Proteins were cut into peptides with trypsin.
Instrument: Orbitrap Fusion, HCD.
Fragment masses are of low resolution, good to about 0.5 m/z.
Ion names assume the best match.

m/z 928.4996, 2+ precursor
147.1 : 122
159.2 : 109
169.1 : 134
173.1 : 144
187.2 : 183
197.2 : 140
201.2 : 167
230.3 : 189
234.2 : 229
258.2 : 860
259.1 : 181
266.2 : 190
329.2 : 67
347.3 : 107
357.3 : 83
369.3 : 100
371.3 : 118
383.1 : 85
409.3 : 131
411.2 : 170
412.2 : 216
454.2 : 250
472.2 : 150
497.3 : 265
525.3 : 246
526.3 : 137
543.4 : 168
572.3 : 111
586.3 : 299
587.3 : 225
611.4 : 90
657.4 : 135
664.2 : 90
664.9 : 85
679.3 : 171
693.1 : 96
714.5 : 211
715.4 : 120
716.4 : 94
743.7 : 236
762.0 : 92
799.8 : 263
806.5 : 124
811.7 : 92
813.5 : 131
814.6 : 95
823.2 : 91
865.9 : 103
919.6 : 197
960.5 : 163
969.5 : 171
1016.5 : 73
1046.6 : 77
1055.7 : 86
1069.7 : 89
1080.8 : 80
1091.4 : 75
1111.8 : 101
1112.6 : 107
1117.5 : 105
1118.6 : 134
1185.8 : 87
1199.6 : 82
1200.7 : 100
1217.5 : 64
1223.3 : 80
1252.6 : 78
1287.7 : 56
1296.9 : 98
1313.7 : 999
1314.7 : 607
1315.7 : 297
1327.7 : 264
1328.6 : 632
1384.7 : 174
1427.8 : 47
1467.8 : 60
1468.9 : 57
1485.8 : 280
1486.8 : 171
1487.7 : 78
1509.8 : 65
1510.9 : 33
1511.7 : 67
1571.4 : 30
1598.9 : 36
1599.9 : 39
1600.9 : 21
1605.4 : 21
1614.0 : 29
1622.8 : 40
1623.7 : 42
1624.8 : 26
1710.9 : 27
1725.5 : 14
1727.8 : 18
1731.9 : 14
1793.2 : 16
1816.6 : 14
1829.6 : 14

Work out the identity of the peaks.
y12	1313.7
b2	258.2
y12 isotope	1314.7
y14	1485.8
b4-H2O	454.2
b5-H2O	525.3
y14 2+	743.7
y2	234.2
p-H2O 2+	919.6
a2	230.3
y13	1384.7
y14 isotope	1486.8
b5	543.4
b4	472.2
y12 2+	657.4
y1	147.1
b3	371.3
W immonium	159.2
y3	347.3
y10	1117.5
y13 2+	693.1
y11-NH3	1199.6
y9	1046.6
y3-H2O	329.2
b14	1509.8
y14-H2O	1467.8
y14-H2O isotope	1468.9
b15 isotope	1623.7
b15	1622.8
y15 isotope	1599.9
y15	1598.9
b14 isotope	1510.9

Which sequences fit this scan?
AWITAPVALREGEDLSK (0.99)

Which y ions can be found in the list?
y1, y2, y3, y9, y10, y12, y13, y14 and y15.

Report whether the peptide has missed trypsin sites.
1, on the C-terminal side of R10.

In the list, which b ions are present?
b2, b3, b4, b5, b14 and b15.